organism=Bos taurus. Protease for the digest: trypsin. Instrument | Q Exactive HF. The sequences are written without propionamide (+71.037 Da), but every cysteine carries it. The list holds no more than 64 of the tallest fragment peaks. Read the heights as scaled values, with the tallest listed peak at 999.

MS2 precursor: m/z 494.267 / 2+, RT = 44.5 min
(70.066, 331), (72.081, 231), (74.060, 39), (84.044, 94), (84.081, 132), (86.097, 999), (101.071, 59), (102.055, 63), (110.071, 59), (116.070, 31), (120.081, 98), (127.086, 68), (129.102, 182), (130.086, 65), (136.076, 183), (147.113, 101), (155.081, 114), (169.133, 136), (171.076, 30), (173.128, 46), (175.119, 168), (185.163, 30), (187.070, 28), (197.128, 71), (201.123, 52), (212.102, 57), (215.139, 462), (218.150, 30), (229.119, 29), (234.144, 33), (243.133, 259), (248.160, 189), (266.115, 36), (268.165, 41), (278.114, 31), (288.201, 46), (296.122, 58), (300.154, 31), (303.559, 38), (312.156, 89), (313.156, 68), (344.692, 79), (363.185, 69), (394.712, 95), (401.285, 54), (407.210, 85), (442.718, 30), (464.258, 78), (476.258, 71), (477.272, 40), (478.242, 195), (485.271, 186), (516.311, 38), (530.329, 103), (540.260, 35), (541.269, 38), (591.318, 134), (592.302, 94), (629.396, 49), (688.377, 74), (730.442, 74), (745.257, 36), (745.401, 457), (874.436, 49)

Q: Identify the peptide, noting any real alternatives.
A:
* LEGPLATMR (confidence 0.99)

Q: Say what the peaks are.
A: 70.066 is Imm-P; 74.060 is Imm-T; 84.044 is Imm-E-H2O; 86.097 is Imm-L/I; 102.055 is Imm-E; 127.086 is internal GP-CO; 155.081 is internal GP; 175.119 is y1; 187.070 is internal EG; 215.139 is a2; 243.133 is b2; 268.165 is internal GPL; 300.154 is b3; 344.692 is y6²⁺; 407.210 is y3; 478.242 is y4; 591.318 is y5; 688.377 is y6; 745.401 is y7; 874.436 is y8

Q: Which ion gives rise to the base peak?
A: The ion Imm-L/I accounts for m/z 86.097: the immonium ion of leucine or isoleucine.

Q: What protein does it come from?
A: Aspartate dehydrogenase domain-containing protein (ASPDH, A0AAA9RUK0), residues 321 to 329.

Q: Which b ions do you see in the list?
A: b2 and b3.